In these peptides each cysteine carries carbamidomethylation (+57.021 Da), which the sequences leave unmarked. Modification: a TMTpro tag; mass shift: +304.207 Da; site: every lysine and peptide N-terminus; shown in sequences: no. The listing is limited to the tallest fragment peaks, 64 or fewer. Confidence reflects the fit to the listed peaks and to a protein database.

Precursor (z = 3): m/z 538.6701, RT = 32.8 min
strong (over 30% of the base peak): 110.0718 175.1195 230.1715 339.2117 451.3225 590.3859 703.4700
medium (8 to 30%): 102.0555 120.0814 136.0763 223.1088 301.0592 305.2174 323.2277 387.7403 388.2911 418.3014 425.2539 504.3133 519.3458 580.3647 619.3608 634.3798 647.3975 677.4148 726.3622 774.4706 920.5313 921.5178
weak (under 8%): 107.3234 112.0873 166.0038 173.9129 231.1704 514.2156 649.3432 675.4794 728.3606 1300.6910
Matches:
* LTALHPPEK (99%)
Mass error: +5.4 ppm
Backbone bonds with an ion: 8 of 8
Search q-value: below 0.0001
Protein match: Signal recognition particle receptor subunit alpha (Srpra, Q9DBG7)
Measured neutral mass: 1612.988 Da
Order not fixed by the main ion series: none
Annotation:
ion	m/z
imm E	102.0555
imm H	110.0718
cleaved tag	305.2174
y3++	339.2117
y4++	387.7403
b1	418.3014
y1	451.3225
b2	519.3458
y2	580.3647
b3	590.3859
a4	675.4794
y3	677.4148
b4	703.4700
y4	774.4706

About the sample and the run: The analysed material came from Mus musculus. Recorded for this sample: material: medial prefrontal cortex. The protease here was trypsin. Spectra were acquired on Orbitrap Fusion Lumos.